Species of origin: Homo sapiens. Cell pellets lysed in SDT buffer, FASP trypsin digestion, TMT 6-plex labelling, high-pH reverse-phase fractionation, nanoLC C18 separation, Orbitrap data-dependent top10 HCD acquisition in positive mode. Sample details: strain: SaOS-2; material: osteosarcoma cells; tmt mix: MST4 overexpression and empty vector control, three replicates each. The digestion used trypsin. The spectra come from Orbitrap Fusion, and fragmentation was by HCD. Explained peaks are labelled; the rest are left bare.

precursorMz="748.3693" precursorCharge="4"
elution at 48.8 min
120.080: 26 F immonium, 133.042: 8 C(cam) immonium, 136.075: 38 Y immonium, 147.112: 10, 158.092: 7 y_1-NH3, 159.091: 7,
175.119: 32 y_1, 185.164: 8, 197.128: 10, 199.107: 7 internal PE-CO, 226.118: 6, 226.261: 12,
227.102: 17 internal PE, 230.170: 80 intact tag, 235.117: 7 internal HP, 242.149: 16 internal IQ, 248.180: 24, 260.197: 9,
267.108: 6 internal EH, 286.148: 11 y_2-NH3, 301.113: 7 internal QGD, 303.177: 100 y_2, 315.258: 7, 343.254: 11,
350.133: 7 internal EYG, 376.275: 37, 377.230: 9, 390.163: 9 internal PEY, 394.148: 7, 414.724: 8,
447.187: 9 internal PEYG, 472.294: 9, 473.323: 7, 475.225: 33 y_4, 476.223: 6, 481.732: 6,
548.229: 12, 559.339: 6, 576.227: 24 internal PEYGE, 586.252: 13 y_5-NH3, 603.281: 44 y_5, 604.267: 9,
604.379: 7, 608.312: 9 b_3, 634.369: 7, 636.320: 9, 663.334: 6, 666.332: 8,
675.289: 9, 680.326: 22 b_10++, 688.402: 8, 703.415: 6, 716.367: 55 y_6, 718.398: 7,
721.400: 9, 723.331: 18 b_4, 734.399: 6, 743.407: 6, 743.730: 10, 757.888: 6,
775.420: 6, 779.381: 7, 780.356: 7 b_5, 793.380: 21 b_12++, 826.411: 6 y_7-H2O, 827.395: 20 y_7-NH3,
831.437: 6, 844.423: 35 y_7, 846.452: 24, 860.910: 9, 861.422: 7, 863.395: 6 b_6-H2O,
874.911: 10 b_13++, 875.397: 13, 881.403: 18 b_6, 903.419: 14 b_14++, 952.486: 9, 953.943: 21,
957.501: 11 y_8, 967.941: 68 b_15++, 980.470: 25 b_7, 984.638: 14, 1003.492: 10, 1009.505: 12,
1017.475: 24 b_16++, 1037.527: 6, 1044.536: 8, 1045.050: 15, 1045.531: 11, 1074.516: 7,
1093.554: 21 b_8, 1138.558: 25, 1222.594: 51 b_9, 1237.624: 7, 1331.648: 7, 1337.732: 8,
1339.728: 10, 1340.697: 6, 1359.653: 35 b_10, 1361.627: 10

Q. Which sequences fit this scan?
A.
  [TMT6plex]-FAC[Carbamidomethyl]N[Deamidated]GTVIEHPEYGEVIQLQGDQR 99%

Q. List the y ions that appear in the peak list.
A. y1, y2, y4, y5, y6, y7 and y8.